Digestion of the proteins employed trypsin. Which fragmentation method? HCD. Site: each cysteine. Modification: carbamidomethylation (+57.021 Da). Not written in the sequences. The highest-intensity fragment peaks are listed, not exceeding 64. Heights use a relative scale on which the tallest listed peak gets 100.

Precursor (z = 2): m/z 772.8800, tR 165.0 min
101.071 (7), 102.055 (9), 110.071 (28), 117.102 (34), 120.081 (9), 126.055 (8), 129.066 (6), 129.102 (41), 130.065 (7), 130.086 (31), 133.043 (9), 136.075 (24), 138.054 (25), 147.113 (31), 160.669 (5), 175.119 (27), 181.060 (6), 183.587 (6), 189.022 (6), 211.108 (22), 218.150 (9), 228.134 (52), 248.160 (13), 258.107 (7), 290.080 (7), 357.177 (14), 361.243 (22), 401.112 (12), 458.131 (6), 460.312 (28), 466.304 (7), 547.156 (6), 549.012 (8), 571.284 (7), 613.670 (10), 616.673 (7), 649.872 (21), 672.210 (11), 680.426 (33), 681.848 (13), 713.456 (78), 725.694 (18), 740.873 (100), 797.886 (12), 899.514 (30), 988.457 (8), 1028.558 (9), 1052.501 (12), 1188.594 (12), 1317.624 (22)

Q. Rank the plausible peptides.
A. VQECEGEPGVVLTK
Conf.: 90%

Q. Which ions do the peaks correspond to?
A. 147.113 is y1+, 248.160 is y2+, 361.243 is y3+, 460.312 is y4+, 713.456 is y7+, 899.514 is y9+, 1028.558 is y10+, 1188.594 is y11+, 1317.624 is y12+, 228.134 is b2+, 357.177 is b3+, 129.102 is y1-H2O+, 130.086 is y1-NH3+, 211.108 is b2-NH3+, 466.304 is PGVVL internal, 101.071 is Imm-Q, 102.055 is Imm-E, 133.043 is Imm-C(cam)

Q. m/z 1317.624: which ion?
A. mz=1317.624; ion=y12+; description=the last 12 residues (ECEGEPGVVLTK), charge 1+